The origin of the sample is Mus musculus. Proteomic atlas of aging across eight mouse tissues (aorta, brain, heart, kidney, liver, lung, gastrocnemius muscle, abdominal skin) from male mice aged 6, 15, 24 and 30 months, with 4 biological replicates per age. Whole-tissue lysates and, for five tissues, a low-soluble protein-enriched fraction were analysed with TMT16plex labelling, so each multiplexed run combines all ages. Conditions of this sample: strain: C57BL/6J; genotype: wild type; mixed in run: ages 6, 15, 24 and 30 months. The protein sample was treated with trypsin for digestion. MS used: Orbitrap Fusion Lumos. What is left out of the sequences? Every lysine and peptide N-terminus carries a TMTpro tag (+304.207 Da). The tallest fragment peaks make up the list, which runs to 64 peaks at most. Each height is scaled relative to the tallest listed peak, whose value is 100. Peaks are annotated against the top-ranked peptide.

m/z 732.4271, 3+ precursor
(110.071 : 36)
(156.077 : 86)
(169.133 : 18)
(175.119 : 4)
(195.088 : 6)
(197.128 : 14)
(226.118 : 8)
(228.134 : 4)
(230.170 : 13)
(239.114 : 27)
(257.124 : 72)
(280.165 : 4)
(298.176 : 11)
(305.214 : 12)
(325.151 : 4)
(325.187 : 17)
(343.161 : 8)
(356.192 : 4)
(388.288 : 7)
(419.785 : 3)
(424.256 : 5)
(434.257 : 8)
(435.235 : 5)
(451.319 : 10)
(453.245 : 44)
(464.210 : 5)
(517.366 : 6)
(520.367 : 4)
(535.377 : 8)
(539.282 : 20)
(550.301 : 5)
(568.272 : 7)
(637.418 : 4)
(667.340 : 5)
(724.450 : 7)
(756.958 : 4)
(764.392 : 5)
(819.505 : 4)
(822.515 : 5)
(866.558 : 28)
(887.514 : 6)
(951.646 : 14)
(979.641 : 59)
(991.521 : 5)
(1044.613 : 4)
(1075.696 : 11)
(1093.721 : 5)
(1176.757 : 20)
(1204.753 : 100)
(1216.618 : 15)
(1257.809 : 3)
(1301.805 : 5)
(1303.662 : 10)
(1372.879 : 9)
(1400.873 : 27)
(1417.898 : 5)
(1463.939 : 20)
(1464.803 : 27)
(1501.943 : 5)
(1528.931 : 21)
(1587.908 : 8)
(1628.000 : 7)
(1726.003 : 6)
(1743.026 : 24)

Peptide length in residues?
Its length is 13 residues.

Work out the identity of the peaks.
y1 +R = 175.12 | y8 = 991.52 | b1 +E = 434.26 | b2 +K = 866.56 | b3 +L = 979.64 | b5 +PQ = 1204.75 | b6 +P = 1301.81 | b7 +V = 1400.87 | a3 = 951.65 | a5 = 1176.76 | a7 = 1372.88 | int. QPV = 325.19 | whole tag = 305.21

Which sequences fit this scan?
EKLPQPVYETVQR
Conf.: 95%

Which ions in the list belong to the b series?
b1, b2, b3, b5, b6 and b7.

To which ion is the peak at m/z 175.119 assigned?
Peak at m/z 175.119, assigned y1: the last residue (R), charge 1+.